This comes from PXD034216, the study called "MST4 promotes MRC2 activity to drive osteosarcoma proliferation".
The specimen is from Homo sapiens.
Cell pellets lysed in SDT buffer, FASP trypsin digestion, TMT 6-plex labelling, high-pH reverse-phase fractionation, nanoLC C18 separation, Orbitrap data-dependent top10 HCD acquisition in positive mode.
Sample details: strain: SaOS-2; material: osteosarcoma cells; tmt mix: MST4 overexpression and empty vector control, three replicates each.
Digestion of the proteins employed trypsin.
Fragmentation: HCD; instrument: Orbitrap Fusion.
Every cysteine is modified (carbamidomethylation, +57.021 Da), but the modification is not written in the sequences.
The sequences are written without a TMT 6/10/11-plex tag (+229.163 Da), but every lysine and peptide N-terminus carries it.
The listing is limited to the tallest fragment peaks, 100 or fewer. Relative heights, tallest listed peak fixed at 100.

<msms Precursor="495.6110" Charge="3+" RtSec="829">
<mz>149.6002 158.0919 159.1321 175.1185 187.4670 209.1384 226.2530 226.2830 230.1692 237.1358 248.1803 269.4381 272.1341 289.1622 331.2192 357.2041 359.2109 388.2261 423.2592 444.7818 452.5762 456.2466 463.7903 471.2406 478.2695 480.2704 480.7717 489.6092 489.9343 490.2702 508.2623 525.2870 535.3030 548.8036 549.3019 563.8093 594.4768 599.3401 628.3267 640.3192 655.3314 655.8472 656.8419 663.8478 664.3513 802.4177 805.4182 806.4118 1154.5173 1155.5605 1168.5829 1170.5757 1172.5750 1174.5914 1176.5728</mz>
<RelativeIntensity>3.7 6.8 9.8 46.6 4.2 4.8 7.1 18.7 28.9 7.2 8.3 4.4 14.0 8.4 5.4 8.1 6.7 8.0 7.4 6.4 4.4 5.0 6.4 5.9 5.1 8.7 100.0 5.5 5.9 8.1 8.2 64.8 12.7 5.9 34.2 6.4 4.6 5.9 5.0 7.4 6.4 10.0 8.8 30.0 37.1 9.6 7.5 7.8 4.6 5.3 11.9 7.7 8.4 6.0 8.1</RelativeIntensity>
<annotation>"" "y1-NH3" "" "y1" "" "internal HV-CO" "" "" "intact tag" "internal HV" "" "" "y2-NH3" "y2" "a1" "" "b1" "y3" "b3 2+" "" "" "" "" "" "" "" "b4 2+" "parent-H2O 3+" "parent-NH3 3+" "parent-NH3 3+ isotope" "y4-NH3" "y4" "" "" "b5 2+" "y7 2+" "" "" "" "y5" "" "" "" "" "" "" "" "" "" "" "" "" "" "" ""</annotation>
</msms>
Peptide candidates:
1. EKEDHVNR	confident
PTMs: only the fixed ones; Calculated monoisotopic mass: 1483.8149 Da; Error: -2.5 ppm; Matched intensity: 55%; Source protein: Hyaluronan mediated motility receptor (HMMR, O75330); Protein's organism: Homo sapiens; Observed mass: 1483.811 Da; Stretches of unproven order: K2-E3